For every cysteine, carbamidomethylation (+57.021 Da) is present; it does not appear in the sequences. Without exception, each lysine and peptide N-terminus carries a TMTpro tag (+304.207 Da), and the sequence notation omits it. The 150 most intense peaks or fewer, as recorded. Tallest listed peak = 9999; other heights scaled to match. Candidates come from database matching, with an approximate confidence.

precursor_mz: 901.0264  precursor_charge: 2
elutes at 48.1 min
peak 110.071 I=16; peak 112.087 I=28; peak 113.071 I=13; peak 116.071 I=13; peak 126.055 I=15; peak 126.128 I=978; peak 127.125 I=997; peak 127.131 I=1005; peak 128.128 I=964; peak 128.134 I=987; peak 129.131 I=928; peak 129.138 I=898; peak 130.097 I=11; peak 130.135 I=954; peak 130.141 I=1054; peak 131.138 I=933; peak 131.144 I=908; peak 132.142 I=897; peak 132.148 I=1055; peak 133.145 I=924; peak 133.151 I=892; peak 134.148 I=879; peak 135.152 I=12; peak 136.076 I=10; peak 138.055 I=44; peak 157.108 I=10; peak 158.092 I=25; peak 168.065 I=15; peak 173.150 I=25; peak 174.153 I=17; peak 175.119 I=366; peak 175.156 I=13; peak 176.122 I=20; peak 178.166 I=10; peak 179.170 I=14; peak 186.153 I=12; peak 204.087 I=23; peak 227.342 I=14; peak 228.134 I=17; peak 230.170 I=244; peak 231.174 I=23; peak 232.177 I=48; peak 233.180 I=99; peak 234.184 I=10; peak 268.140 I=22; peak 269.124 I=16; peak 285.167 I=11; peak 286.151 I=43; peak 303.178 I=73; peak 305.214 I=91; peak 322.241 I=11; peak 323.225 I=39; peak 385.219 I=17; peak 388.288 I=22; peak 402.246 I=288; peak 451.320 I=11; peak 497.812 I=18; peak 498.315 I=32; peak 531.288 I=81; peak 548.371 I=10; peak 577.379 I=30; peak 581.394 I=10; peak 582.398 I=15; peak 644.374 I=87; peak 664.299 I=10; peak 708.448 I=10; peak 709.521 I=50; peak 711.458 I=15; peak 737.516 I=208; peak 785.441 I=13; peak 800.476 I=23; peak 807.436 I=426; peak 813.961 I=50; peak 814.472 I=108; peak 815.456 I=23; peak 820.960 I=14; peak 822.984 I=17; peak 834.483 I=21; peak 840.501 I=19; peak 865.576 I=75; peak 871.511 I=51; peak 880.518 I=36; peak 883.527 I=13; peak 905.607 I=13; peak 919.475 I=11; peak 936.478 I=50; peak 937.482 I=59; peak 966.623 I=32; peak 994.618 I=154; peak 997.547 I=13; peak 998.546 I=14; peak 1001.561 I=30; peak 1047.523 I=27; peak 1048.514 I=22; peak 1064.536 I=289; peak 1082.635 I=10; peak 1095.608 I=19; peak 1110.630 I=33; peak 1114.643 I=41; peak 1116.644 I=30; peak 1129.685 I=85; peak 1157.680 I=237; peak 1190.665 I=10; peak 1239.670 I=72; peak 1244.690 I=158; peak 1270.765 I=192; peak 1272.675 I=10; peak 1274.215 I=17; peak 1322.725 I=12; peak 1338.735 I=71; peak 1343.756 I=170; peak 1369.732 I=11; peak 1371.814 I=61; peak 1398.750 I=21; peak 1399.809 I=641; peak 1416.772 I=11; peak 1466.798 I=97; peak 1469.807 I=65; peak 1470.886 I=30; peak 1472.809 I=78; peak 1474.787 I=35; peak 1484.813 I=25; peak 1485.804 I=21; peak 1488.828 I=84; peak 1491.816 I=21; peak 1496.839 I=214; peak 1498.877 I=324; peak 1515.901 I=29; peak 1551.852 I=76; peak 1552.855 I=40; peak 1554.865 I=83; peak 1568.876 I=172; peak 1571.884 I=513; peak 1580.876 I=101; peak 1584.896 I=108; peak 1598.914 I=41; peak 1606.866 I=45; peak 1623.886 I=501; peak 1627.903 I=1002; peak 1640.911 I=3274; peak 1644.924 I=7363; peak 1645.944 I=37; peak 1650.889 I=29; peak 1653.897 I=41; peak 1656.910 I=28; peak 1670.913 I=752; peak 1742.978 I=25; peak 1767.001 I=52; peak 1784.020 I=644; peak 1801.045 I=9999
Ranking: {"KQEYLEVQR": "90%"}
PTMs: only the fixed ones
Calculated monoisotopic mass: 1800.0391 Da
Bonds covered: 8 of 8
Protein match: Hepatocyte growth factor-regulated tyrosine kinase substrate (Hgs, Q9JJ50)
Residues: 520-528
Taxon: Rattus norvegicus
Observed mass: 1800.038 Da
Stretches of unproven order: none
Explained peaks: 175.119 y1, 303.178 y2, 402.246 y3, 531.288 y4, 644.374 y5, 807.436 y6, 936.478 y7, 1064.536 y8, 737.516 b1, 865.576 b2, 994.618 b3, 1157.680 b4, 1270.765 b5, 1399.809 b6, 1498.877 b7, 157.108 y1-H2O, 158.092 y1-NH3, 285.167 y2-H2O, 286.151 y2-NH3, 385.219 y3-NH3, 709.521 a1, 966.623 a3, 1129.685 a4, 1371.814 a6, 1470.886 a7, 1801.045 precursor, 112.087 immonium R-NH3, 136.076 immonium Y, 305.214 intact tag, 126.128 tag reporter, 127.125 tag reporter, 127.131 tag reporter, 128.128 tag reporter, 128.134 tag reporter, 129.131 tag reporter, 129.138 tag reporter, 130.135 tag reporter, 130.141 tag reporter, 131.138 tag reporter, 131.144 tag reporter, 132.142 tag reporter, 132.148 tag reporter, 133.145 tag reporter, 133.151 tag reporter, 134.148 tag reporter, 135.152 tag reporter, 176.122 y1 13C, 937.482 y7 13C

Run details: The material is from Rattus norvegicus. Sample details: material: hippocampus; time: young adult (8 weeks old at start); tmt mix: ethanol gavage and water gavage rats; fraction: 4. Digestion of the proteins employed trypsin. Note that the instrument was Q Exactive HF.